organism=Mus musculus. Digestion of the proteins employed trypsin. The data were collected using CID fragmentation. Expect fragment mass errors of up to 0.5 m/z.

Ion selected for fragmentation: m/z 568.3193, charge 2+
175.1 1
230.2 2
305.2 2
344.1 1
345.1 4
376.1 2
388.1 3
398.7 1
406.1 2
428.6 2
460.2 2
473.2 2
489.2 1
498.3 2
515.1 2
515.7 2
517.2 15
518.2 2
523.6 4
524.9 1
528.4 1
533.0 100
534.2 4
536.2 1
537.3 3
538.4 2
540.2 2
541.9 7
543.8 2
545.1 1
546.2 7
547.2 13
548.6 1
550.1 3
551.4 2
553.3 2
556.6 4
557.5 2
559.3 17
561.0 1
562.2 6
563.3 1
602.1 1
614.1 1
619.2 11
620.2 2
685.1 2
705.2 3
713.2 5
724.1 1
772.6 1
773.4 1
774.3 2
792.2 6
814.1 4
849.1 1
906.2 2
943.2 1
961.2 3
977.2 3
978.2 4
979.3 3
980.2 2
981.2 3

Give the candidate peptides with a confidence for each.
(tmt)-GTEPVTFR
ID confidence: 0.99

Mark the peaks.
388.1 = b2, 406.1 = y3-NH3, 517.2 = b3, 518.2 = b3 isotope, 559.3 = precursor-H2O(2+), 619.2 = y5, 620.2 = y5 isotope, 713.2 = b5, 814.1 = b6, 961.2 = b7

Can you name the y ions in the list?
y5.